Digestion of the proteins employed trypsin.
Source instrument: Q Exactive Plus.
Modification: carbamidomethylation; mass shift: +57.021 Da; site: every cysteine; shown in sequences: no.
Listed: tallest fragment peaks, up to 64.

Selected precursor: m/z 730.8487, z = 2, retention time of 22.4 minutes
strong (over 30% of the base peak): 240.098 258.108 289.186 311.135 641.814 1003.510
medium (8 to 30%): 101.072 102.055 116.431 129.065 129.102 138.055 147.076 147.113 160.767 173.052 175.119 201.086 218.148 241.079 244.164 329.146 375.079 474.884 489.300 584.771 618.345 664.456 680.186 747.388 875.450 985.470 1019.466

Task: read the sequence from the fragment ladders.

The 2+ precursor at m/z 730.8487 corresponds to a neutral mass of 1459.683 Da.

y ions in order from the C-terminus, measured from water plus a proton (19.018):
y1 147.113: +128.095 = K
y2 218.148: +71.035 = A
y3 289.186: +71.038 = A
y5 489.300: +200.114 = a mass that would fit L/I + S, or T + V
y6 618.345: +129.045 = E
y7 747.388: +129.043 = E
y8 875.450: +128.062 = Q
y9 1003.510: +128.060 = Q
Final y -> MH+: 457.18 = residues left unassigned

The b-ion series, read from the N-terminus, with a start of 1.007 (one proton):
b2 258.108: +257.101 = a mass that would fit A + W, or C(+57.02) + P, or E + Q
b3 329.146: +71.038 = A

Given the precursor mass, the b ion at 329.146 and the y ion at 1003.510 break bonds that are 129.04 apart: E

From these steps alone: [257.101 Da]AEQQEE[200.114 Da]AAK.

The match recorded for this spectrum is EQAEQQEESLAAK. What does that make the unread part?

Gap 257.101 -> EQ (257.101)
Gap 200.114 -> SL (200.116)
Its calculated mass is 1459.679 Da, and the precursor gives 1459.683.

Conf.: almost certain, 99%
Annotated peaks: 101.072 imm. Q, 102.055 a1, 129.102 y1-H2O, 147.113 y1, 201.086 int(AE), 218.148 y2, 240.098 b2-H2O, 241.079 b2-NH3, 258.108 b2, 289.186 y3, 311.135 b3-H2O, 329.146 b3, 489.300 y5, 618.345 y6, 747.388 y7, 875.450 y8, 1003.510 y9